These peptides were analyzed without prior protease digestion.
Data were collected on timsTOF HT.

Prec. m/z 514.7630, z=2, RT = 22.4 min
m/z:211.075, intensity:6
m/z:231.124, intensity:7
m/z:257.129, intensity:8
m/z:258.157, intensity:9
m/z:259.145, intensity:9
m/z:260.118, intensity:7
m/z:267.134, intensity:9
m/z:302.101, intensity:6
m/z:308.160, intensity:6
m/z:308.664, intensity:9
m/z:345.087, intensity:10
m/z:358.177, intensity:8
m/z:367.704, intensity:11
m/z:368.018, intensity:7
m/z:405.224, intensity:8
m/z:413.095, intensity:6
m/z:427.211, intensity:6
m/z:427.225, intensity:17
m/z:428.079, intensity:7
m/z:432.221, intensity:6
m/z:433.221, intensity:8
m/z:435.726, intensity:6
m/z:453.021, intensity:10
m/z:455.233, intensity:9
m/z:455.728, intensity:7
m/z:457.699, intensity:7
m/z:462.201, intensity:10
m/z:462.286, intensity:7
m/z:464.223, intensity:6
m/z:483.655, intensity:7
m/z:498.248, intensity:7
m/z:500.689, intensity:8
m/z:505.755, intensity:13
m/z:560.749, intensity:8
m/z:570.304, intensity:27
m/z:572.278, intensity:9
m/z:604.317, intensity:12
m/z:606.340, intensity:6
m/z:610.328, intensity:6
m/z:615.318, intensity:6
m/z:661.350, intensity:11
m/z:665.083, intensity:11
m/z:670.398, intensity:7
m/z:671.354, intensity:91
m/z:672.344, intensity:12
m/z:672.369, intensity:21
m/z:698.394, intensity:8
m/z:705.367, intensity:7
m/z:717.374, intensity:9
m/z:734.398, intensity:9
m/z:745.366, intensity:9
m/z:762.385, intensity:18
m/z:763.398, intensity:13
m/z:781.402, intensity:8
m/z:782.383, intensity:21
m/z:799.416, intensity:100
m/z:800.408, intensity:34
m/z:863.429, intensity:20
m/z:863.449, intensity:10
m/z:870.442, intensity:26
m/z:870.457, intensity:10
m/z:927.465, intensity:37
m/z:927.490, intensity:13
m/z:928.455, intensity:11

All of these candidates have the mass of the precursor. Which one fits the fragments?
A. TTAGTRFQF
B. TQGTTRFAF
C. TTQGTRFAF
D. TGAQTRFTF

D (TGAQTRFTF). Matched b and y ions per candidate: 3 for A, 4 for B, 3 for C and 13 for D.

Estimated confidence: confident
Peak annotations:
- 258.16: internal TR
- 267.13: y2
- 308.16: b6++
- 358.18: b4
- 405.22: internal TRF
- 427.21: y7-NH3++
- 432.22: b8++
- 435.73: y7++
- 455.23: y8-H2O++
- 455.73: y8-NH3++
- 505.76: prec-H2O++
- 570.30: y4
- 615.32: b6
- 671.35: y5
- 745.37: b7-NH3
- 762.39: b7
- 781.40: y6-H2O
- 782.38: y6-NH3
- 799.42: y6
- 863.43: b8
- 870.44: y7
- 927.47: y8